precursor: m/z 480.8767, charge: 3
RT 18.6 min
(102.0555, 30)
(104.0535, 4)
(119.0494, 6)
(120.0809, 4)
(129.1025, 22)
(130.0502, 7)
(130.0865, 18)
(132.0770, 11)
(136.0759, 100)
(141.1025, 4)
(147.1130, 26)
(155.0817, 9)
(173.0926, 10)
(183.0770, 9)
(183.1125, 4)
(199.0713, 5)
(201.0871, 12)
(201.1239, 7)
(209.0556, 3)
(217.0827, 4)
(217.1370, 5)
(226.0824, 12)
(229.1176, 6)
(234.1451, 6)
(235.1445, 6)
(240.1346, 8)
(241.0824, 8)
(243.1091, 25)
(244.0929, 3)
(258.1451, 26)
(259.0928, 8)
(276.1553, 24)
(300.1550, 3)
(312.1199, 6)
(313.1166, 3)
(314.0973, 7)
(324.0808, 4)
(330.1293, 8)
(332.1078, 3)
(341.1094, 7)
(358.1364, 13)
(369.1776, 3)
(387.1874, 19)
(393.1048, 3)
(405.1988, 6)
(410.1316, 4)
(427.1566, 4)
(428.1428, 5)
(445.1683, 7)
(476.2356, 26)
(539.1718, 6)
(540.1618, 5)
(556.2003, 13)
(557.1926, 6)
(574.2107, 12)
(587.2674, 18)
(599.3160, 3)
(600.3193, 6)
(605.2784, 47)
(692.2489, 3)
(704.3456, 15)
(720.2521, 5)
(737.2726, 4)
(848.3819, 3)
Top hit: NQDSEYVEAEEK (0.99)
Calculated monoisotopic mass: 1439.6052 Da
Precursor error: +2.1 ppm
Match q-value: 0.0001
Residues the ladder does not order: N1-Q2
Peak assignments: y1 = 147.1130, y2 = 276.1553, y3 = 405.1988, y4 = 476.2356, y5 = 605.2784, y6 = 704.3456, b2 = 243.1091, b3 = 358.1364, b4 = 445.1683, b5 = 574.2107, b6 = 737.2726, y1-H2O = 129.1025, y1-NH3 = 130.0865, y2-H2O = 258.1451, y3-H2O = 387.1874, y5-H2O = 587.2674, b2-NH3 = 226.0824, b3-NH3 = 341.1094, b4-H2O = 427.1566, b4-NH3 = 428.1428, b5-H2O = 556.2003, b6-NH3 = 720.2521, int EA-CO = 173.0926, int EA-H2O = 183.0770, int SE-H2O = 199.0713, int EA = 201.0871, int VE-CO = 201.1239, int SE = 217.0827, int VE = 229.1176, int EE-H2O = 241.0824, int QD = 244.0929, int EE = 259.0928, int VEA = 300.1550, int EAE-H2O = 312.1199, int DSE-H2O = 314.0973, int EAE = 330.1293, int DSE = 332.1078, immonium E = 102.0555, immonium Y = 136.0759

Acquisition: Enzyme used for proteolysis: trypsin. The experiment used HCD for fragmentation.